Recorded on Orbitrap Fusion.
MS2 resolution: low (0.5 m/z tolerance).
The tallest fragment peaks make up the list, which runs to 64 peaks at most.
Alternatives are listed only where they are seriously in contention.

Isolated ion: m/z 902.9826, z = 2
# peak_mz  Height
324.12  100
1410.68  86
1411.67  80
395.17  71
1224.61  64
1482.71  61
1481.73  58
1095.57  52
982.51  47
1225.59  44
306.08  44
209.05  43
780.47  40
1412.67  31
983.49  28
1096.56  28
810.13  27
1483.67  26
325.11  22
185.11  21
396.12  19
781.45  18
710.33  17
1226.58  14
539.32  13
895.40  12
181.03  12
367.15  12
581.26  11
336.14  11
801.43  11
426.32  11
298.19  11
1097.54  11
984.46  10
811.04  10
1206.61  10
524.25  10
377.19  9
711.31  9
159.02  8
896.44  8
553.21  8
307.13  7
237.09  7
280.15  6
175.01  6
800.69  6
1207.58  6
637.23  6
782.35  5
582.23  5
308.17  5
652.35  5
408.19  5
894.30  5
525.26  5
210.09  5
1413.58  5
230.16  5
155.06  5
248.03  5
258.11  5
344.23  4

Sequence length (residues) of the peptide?
A total of 15 residues.

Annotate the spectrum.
[(185.11, "y_1 +R[Label:13C(6)15N(4)]"), (298.19, "y_2 +I"), (426.32, "y_3 +Q"), (539.32, "y_4 +L"), (652.35, "y_5 +L"), (780.47, "y_6 +Q"), (895.40, "y_7 +D"), (982.51, "y_8 +S"), (1095.57, "y_9 +I"), (1224.61, "y_10 +E"), (1410.68, "y_11 +W"), (1481.73, "y_12 +A"), (810.13, "y_13++ +H"), (324.12, "b_3 +SVH"), (395.17, "b_4 +A"), (581.26, "b_5 +W"), (710.33, "b_6 +E"), (280.15, "y_2-H2O"), (408.19, "y_3-H2O"), (1206.61, "y_10-H2O"), (306.08, "b_3-H2O"), (377.19, "b_4-H2O"), (367.15, "a_4"), (553.21, "a_5"), (396.12, "b_4 M+1"), (582.23, "b_5 M+1"), (711.31, "b_6 M+1"), (781.45, "y_6 M+1"), (896.44, "y_7 M+1"), (983.49, "y_8 M+1"), (1096.56, "y_9 M+1"), (1225.59, "y_10 M+1"), (1411.67, "y_11 M+1"), (1482.71, "y_12 M+1")]

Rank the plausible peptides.
SVHAWEISDQLLQIR[Label:13C(6)15N(4)], near certain

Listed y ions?
y1, y2, y3, y4, y5, y6, y7, y8, y9, y10, y11, y12 and y13.

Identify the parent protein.
Transportin-3 (TNPO3, Q9Y5L0), residues 40 to 54.